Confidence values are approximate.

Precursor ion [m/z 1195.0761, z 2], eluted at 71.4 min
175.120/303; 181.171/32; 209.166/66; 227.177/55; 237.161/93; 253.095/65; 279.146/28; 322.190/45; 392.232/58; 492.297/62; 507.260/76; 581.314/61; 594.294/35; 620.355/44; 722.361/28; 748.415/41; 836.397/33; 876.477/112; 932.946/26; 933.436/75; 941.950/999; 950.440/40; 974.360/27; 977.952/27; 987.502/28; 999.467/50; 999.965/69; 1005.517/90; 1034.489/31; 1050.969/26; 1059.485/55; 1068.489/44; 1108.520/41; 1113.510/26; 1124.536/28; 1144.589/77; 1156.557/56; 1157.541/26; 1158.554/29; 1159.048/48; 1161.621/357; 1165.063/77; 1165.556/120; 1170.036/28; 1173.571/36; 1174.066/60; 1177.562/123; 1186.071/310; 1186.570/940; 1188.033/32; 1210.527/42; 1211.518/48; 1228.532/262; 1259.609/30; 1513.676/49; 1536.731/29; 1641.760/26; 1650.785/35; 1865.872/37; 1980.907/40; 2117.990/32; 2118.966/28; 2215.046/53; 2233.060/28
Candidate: (+27.99)-IIHDSQNNYDREQQQGLFR (less likely)
Neutral mass: 2388.138 Da
Labelled peaks: 175.120 y1, 227.177 a2, 237.161 b2-H2O, 253.095 int(HD), 322.190 y2, 392.232 b3, 492.297 y4, 507.260 b4, 581.314 y9++, 594.294 b5, 620.355 y5, 748.415 y6, 836.397 b7, 876.477 y7, 932.946 y15-H2O++, 933.436 y15-NH3++, 941.950 y15++, 950.440 b8, 977.952 b16++, 987.502 y8-H2O, 999.467 y16++, 999.965 y16++ 13C, 1005.517 y8, 1034.489 b17++, 1059.485 y17-NH3++, 1113.510 b9, 1124.536 y18++, 1144.589 y9-NH3, 1161.621 y9, 1186.071 precursor-H2O++, 1186.570 precursor-NH3++, 1210.527 b10-H2O, 1228.532 b10, 1513.676 b12, 1536.731 y12-NH3, 1650.785 y13-NH3, 1865.872 y15-NH3, 1980.907 y16-NH3, 2215.046 b18

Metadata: In terms of species, the sample is from Bombyx mori. Sample details: material: whole animal; time: egg, freshly laid (white); stage: egg. Digestion protease: trypsin. Instrument: Orbitrap Exploris 480 (fragmentation by HCD).